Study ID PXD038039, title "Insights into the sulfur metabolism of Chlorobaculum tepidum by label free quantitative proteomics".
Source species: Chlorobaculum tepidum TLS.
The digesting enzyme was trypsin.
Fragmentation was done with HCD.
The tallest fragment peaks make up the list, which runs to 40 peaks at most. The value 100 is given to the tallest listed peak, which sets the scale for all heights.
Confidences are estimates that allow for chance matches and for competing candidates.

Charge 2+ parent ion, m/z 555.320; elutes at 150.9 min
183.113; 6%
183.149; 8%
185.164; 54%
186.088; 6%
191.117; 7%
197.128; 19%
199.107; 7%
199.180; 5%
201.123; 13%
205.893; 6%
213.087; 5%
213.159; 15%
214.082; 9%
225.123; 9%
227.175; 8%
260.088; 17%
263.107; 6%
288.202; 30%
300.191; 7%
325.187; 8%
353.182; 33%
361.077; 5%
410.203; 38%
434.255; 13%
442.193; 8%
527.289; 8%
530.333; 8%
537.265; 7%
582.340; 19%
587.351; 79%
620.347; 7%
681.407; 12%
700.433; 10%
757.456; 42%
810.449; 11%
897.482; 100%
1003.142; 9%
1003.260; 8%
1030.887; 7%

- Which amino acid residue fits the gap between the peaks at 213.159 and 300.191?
  The distance between the peaks is 87.032, which fits the residue mass of serine (S), 87.032.

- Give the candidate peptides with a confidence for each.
  VLSEVFLFR
Confidence: 0.98
Other possibilities: n/a

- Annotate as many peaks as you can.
  185.164 = a(2), 213.159 = b(2), 300.191 = b(3), 582.340 = y(4), 681.407 = y(5), 810.449 = y(6), 897.482 = y(7)